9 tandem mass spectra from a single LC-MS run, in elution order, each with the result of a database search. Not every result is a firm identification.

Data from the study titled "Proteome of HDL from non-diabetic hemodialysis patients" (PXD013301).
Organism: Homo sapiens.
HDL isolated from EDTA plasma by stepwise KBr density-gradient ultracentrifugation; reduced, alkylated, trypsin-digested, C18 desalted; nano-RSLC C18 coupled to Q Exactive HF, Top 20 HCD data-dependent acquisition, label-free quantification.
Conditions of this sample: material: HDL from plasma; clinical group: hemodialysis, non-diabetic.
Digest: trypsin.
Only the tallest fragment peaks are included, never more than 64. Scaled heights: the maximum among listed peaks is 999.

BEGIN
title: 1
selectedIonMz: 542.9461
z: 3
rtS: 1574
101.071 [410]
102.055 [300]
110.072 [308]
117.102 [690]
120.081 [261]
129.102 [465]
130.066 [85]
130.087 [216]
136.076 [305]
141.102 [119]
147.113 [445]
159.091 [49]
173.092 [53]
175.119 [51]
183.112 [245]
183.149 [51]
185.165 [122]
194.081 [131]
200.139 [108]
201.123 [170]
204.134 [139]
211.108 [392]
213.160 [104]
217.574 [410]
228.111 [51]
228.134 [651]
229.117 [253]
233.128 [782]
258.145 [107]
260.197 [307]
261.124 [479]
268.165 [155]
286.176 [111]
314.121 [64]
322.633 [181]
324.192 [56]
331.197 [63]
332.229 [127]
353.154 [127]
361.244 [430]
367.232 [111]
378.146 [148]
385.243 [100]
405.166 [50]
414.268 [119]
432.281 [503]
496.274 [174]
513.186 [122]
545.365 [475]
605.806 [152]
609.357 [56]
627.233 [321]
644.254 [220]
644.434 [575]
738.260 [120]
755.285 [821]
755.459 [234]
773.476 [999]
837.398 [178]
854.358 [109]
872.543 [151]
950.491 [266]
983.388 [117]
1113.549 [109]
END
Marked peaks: y1 +K at 147.113, y2 +L at 260.197, y3 +T at 361.244, y4 +A at 432.281, y5 +I at 545.365, y6 +V at 644.434, y7 +E at 773.476, y8 +V at 872.543, b3 +(cam)-GTH at 353.154, b4 +C(cam) at 513.186, b5 +N at 627.233, b5 2+ at 314.121, b6 +Q at 755.285, b6 2+ at 378.146, b7 +V at 854.358, y1-H2O at 129.102, y1-NH3 at 130.087, y4-H2O at 414.268, y7-H2O at 755.459, b6-NH3 at 738.260, internal AT at 173.092, internal VI-CO at 185.165, internal QV-CO at 200.139, internal VE-CO at 201.123, internal VE-H2O at 211.108, internal VI at 213.160, internal QV at 228.134, internal VE at 229.117, internal IAT-H2O at 268.165, internal IAT at 286.176, internal VIAT at 385.243, immonium Q at 101.071, immonium E at 102.055, immonium H at 110.072
Top candidate: (cam)-GTHC(cam)NQVEVIATLK, 0.50; else GTH(cam)C(cam)NQVEVIATLK, 0.20

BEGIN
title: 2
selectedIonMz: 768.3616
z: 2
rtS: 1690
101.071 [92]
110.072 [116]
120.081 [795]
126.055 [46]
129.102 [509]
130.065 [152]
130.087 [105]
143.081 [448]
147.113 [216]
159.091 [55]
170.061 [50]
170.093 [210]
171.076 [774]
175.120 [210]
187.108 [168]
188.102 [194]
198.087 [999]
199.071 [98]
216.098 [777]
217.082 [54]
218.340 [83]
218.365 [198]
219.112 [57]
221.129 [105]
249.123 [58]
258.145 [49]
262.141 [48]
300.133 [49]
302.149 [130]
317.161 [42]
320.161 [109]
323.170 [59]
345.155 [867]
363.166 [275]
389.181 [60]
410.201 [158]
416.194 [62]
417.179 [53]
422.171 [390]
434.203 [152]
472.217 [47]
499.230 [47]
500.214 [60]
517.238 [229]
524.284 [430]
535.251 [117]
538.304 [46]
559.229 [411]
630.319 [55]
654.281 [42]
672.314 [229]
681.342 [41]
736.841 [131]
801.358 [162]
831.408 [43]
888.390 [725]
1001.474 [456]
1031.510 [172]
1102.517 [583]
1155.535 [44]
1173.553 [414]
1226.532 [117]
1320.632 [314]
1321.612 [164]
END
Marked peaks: y1 +K at 147.113, y2 +D at 262.141, y3 +C(cam) at 422.171, y4 +H at 559.229, y5 +L at 672.314, y6 +E at 801.358, y7 +S at 888.390, y8 +L at 1001.474, y9 +T at 1102.517, y10 +A at 1173.553, y11 +F at 1320.632, b2 +(cam)-GT at 216.098, b3 +F at 363.166, b4 +A at 434.203, b5 +T at 535.251, y1-H2O at 129.102, y1-NH3 at 130.087, b2-H2O at 198.087, b3-H2O at 345.155, b4-H2O at 416.194, b5-H2O at 517.238, b6-H2O at 630.319, a2 at 188.102, internal SE-H2O at 199.071, internal SE at 217.082, internal FA at 219.112, internal TF-CO at 221.129, internal TF at 249.123, internal TFA-H2O at 302.149, internal TFA at 320.161, immonium H at 110.072, immonium F at 120.081
Top candidate: (cam)-GTFATLSELHC(cam)DK, 0.65

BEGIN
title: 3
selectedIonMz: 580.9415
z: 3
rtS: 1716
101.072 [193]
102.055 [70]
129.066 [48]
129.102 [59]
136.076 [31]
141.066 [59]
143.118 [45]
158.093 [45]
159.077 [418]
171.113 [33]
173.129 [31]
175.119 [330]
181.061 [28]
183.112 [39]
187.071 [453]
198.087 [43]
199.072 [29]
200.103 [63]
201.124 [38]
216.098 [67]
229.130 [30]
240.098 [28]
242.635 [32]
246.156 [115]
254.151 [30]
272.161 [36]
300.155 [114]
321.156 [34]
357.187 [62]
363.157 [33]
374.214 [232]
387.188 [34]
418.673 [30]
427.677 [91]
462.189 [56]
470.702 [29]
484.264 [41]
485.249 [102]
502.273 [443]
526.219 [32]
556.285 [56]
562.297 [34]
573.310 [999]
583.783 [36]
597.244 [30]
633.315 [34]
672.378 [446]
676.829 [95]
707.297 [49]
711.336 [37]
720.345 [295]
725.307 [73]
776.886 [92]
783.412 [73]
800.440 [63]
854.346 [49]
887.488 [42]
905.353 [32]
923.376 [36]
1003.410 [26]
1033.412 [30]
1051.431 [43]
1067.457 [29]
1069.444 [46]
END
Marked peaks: none
Top candidate: unidentified

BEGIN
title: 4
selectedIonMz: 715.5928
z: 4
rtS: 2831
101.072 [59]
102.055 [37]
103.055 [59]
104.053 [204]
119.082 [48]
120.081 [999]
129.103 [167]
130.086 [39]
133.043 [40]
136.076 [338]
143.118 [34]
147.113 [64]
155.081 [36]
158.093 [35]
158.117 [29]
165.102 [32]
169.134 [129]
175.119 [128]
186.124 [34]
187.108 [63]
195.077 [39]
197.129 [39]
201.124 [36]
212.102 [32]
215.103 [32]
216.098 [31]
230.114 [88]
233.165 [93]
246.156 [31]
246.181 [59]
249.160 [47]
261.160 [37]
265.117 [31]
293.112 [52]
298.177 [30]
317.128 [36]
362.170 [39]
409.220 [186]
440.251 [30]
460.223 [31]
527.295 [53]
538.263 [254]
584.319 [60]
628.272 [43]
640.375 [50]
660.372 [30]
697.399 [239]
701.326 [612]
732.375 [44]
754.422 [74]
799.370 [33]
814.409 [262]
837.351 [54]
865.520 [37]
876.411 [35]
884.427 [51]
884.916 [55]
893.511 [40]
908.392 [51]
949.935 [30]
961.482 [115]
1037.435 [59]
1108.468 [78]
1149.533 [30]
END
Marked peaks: y1 +R at 175.119, y2 +A at 246.156, y3 +Y at 409.220, y4 +E at 538.263, y5 +Y at 701.326, y6 +L at 814.409, y7 +F at 961.482, y9 +GM at 1149.533, b2 +DV at 215.103, b6 at 837.351, b7 +A at 908.392, b8 +E at 1037.435, b9 +A at 1108.468, b13 2+ at 799.370, b15 2+ +LG at 884.427, b16 2+ +M at 949.935, y1-NH3 at 158.093, a2 at 187.108, internal FL-CO at 233.165, internal FL at 261.160, internal YE-CO at 265.117, internal YE at 293.112, internal DVF at 362.170, immonium E at 102.055, immonium M at 104.053, immonium F at 120.081, immonium C(cam) at 133.043, immonium Y at 136.076
Top candidate: DVC(cam)K(cam)NYAEAKDVFLGMFLYEYAR, 0.50; else (cam)-DVC(cam)KNYAEAKDVFLGMFLYEYAR, 0.20

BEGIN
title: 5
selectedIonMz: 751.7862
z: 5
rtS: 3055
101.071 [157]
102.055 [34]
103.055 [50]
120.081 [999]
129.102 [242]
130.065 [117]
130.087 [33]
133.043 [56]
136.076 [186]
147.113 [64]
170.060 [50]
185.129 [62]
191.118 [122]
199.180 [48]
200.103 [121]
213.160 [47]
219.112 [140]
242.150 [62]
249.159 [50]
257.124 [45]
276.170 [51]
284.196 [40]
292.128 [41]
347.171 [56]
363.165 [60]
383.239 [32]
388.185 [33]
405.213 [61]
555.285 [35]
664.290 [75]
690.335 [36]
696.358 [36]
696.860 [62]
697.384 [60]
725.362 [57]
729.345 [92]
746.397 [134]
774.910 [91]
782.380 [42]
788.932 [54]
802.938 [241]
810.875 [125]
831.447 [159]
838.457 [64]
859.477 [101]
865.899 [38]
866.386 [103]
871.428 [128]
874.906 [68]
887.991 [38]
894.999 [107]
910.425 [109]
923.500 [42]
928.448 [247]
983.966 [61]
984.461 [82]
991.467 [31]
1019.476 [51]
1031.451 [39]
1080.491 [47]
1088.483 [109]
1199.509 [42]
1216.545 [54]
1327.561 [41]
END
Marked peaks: y1 +K at 147.113, y3 +HV at 383.239, y4 +D(cam) at 555.285, y7 +PFE at 928.448, y8 +C(cam) at 1088.483, y9 +Q at 1216.545, y11 2+ +LQ at 729.345, y12 2+ +Y at 810.875, y13 2+ +Q at 874.906, y14 2+ +A at 910.425, y15 2+ +F at 983.966, y16 2+ +A at 1019.476, b2 +FK at 276.170, b9 at 1080.491, b12 2+ +KAL at 696.860, b13 2+ +V at 746.397, b14 2+ +L at 802.938, b15 2+ +I at 859.477, b16 2+ +A at 894.999, y1-H2O at 129.102, y1-NH3 at 130.087, y9-NH3 at 1199.509, y10-NH3 at 1327.561, y10-NH3 2+ at 664.290, y13-H2O 2+ at 865.899, y13-NH3 2+ at 866.386, internal AL at 185.129, internal AF-CO at 191.118, internal AQ at 200.103, internal LV at 213.160, internal AF at 219.112, internal LQ at 242.150, internal QQ at 257.124, internal ALV at 284.196, internal QY at 292.128, internal FAQ at 347.171, internal AQY at 363.165, internal QYL at 405.213, immonium Q at 101.071, immonium E at 102.055, immonium F at 120.081, immonium C(cam) at 133.043, immonium Y at 136.076, y15 2+ M+1 at 984.461
Top candidate: FKDLGEENFKALVLIAFAQYLQQC(cam)PFED(cam)HVK, 0.45; else FKDLGEENFKALVLIAFAQYLQQC(cam)PFEDH(cam)VK, 0.20; else FKDLGEENFKALVLIAFAQYLQQC(cam)PFE(cam)DHVK, 0.10

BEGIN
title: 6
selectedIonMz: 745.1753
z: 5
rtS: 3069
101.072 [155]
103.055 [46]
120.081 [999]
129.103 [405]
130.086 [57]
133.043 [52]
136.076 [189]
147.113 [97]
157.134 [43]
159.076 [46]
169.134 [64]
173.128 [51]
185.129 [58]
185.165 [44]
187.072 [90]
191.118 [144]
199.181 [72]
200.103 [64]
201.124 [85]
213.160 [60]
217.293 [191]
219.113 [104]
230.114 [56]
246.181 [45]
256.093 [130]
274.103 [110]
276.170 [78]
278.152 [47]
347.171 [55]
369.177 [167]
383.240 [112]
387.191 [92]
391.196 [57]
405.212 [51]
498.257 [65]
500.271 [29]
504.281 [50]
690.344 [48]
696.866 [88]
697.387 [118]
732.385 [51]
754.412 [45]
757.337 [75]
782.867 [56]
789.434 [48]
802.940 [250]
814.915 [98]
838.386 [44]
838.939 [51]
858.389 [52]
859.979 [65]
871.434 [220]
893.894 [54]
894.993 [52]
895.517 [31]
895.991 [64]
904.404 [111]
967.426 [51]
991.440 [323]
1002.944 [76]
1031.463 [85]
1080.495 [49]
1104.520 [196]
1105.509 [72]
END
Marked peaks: none
Top candidate: no reliable match

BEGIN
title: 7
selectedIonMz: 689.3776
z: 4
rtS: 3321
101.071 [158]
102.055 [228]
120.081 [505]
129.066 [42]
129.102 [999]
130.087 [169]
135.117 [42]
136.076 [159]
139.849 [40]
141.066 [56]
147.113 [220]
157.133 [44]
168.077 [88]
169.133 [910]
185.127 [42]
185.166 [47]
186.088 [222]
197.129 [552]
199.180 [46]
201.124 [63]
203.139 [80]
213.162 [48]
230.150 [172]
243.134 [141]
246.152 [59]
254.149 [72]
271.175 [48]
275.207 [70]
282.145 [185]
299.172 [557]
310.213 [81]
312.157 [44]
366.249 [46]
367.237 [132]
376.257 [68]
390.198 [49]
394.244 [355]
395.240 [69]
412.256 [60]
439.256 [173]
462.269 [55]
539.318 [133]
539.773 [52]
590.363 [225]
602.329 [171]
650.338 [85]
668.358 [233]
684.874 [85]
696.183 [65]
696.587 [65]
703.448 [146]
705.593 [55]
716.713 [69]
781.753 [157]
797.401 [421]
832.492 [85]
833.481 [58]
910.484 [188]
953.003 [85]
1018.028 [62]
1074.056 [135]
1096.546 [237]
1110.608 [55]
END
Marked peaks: y1 +K at 147.113, y2 +K at 275.207, y3 +T at 376.257, y4 +Y at 539.318, y5 +E at 668.358, y6 +E at 797.401, y7 +L at 910.484, y9 +S(fo)A at 1096.546, y16 2+ at 953.003, y18 2+ +LE at 1074.056, y20 3+ +PV at 781.753, b2 +QG at 186.088, b3 +L at 299.172, b4 +L at 412.256, y1-H2O at 129.102, y1-NH3 at 130.087, y5-H2O at 650.338, y6-H2O 2+ at 390.198, y9-H2O 2+ at 539.773, b2-H2O at 168.077, b3-NH3 at 282.145, b4-H2O at 394.244, b6-H2O at 590.363, b7-H2O at 703.448, b8-H2O at 832.492, b8-NH3 at 833.481, a1 at 101.071, a3 at 271.175, parent-H2O 4+ at 684.874, internal AL-CO at 157.133, internal PV-CO at 169.133, internal AL at 185.127, internal VL-CO at 185.166, internal PV at 197.129, internal VL at 213.162, internal TK at 230.150, internal LE at 243.134, internal LPV at 310.213, internal PVLE at 439.256, internal SFKV at 462.269, immonium E at 102.055, immonium F at 120.081, immonium Y at 136.076
Top candidate: QGLLPVLESFKVSFLS(fo)ALEEYTKK, 0.80

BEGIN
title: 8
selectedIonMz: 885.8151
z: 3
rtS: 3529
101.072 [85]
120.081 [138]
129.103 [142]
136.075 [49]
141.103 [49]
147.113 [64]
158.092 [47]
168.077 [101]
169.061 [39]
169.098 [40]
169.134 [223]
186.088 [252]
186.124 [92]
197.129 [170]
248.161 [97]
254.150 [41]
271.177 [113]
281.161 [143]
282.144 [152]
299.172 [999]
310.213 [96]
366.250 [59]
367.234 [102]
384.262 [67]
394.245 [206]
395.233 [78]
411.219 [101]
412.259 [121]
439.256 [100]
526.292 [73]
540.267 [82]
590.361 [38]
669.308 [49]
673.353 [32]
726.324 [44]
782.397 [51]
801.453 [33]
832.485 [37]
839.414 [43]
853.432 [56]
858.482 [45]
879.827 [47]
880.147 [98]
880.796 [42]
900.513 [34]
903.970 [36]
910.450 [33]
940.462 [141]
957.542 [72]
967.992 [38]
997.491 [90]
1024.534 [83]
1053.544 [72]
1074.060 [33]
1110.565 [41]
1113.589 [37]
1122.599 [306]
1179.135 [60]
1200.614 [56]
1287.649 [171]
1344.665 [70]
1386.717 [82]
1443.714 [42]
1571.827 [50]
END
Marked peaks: none
Top candidate: no peptide assigned

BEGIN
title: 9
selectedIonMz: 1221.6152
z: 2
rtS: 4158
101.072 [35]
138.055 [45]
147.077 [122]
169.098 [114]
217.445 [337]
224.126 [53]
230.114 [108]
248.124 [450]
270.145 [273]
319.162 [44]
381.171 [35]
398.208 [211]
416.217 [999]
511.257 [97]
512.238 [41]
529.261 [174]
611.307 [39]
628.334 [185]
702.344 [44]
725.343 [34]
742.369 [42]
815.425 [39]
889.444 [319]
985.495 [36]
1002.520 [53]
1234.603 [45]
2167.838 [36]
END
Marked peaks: y1 +Q at 147.077, y2 +T at 248.124, y3 +A at 319.162, y4 +P at 416.217, y7 +GTQ at 702.344, y8 +L at 815.425, b3 +AGT at 230.114, b5 +E(cam)L at 529.261, b6 +V at 628.334, b7 +N at 742.369, b8 +F at 889.444, b9 +L at 1002.520, y4-H2O at 398.208, b5-H2O at 511.257, b7-NH3 at 725.343, b9-NH3 at 985.495, b11-H2O at 1234.603, a2 at 101.072, internal PA at 169.098, internal PAT at 270.145
Top candidate: AGTE(cam)LVNFLSYFVELGTQPATQ, 0.60; else (cam)-AGTELVNFLSYFVELGTQPATQ, 0.10